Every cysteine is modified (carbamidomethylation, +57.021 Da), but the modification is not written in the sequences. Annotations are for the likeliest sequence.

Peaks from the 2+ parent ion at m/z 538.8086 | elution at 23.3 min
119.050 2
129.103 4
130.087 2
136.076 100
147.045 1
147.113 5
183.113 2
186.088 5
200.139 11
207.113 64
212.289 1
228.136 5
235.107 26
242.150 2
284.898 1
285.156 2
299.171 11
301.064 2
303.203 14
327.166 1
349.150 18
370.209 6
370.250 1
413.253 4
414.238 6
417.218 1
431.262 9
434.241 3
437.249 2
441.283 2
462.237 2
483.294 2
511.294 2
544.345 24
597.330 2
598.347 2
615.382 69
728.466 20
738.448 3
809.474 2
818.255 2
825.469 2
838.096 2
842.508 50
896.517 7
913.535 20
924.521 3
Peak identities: y1+ +K (147.113) | y3+ +GV (303.203) | y4+ +Q (431.262) | y5+ +L (544.345) | y6+ +A (615.382) | y7+ +I (728.466) | y8+ +N (842.508) | b2+ +YA (235.107) | b3+ +N (349.150) | b4+ +I (462.237) | y1-H2O+ (129.103) | y1-NH3+ (130.087) | y4-H2O+ (413.253) | y4-NH3+ (414.238) | y9-NH3+ (896.517) | a2+ (207.113) | a4+ (434.241) | AN internal (186.088) | NI-CO internal (200.139) | NI internal (228.136) | LQ internal (242.150) | QGV internal (285.156) | ANI internal (299.171) | ANIA internal (370.209) | immonium Y (136.076)
Peptide: YANIALQGVK
Assignment confidence: 99%
Could also be: none
Mods: none
Precursor error: +0.0 ppm
Explained intensity: 89%
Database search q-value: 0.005
From protein: Polymorphic outer membrane protein (ACA1_068630, L8HCK8)
Protein positions: 141-150
Protein's organism: Acanthamoeba castellanii

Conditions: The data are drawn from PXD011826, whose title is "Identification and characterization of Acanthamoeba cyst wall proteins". The analysed material came from Acanthamoeba castellanii str. Neff. The sample: strain: Neff; material: purified mature cyst walls. Digestion protease: trypsin.